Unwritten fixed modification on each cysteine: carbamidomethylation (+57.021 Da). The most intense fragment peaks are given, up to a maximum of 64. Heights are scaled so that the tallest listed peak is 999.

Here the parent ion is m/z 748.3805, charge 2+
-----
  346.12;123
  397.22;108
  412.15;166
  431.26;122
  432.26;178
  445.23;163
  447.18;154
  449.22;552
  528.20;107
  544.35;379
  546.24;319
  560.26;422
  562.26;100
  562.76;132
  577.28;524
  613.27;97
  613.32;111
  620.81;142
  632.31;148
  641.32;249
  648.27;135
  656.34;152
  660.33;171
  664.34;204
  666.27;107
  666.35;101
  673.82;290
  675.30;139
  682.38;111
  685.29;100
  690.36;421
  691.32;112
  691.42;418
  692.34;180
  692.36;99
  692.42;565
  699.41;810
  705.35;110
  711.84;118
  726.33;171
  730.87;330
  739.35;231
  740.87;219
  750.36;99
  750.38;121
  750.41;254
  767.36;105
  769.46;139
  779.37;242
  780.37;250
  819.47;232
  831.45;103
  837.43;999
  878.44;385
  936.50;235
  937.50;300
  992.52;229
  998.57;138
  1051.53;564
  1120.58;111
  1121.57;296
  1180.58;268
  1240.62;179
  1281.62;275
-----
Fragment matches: 346.12 int TED, 445.23 b4, 447.18 int TTED, 449.22 y4, 560.26 b5, 577.28 y5, 632.31 y11-H2O++, 641.32 y11++, 690.36 y6, 837.43 y7, 936.50 y8, 1051.53 y9, 1180.58 y10, 1281.62 y11
Top candidate: ITTEDVFLQMGNK (high)
Chemical formula: C65H106N16O22S | Theoretical neutral mass: 1494.7388 Da | Explained intensity: 34% | Cleavages seen: 8 of 12 | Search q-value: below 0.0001

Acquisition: Biological source: Adineta vaga. Soluble protein extraction by Dounce lysis, dialysis, FASP tryptic digestion, nanoUHPLC (C18 25 cm) on timsTOF Pro (Bruker) nanoLC-MS/MS. Sample conditions: material: whole animal soluble protein extract. Cleaved with trypsin. Measured on timsTOF Pro.